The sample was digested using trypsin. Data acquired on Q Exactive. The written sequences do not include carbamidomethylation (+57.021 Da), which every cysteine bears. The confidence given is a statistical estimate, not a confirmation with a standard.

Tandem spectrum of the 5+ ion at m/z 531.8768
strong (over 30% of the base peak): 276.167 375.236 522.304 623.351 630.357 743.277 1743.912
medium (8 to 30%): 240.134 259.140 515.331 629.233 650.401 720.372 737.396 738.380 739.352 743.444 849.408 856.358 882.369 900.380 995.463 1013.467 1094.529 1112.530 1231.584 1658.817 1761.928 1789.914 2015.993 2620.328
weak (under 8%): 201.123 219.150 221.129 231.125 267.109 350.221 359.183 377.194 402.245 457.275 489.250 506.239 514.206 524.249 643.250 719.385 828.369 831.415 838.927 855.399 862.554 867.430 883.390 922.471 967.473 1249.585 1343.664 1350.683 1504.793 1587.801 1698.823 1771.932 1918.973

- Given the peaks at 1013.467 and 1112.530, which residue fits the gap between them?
  The interval measures 99.063 and matches valine (V), residue mass 99.068.

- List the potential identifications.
  EKHEGGFDLVHIKDALENTFVTR
Certainty: secure, 99%

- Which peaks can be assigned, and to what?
  375.236  y(3)
522.304  y(4)
276.167  y(2)
623.351  y(5)
995.463  b(9)-H2O
882.369  b(8)-H2O
1231.584  b(11)-H2O
849.408  y(7)-NH3
1094.529  b(10)-H2O
1013.467  b(9)
1658.817  b(15)-H2O
720.372  y(6)-NH3
1761.928  a(16)
1112.530  b(10)
240.134  b(2)-H2O
259.140  y(2)-NH3
900.380  b(8)
737.396  y(6)
2015.993  b(18)-NH3
1789.914  b(16)
1249.585  b(11)
377.194  b(3)-H2O
719.385  y(6)-H2O
1771.932  b(16)-H2O
1587.801  b(14)-H2O
201.123  VT internal
1918.973  b(17)
838.927  b(15)++
350.221  LVH internal
267.109  HE internal
524.249  b(4)
506.239  b(4)-H2O

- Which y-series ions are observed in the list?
  y2, y3, y4, y5 and y6.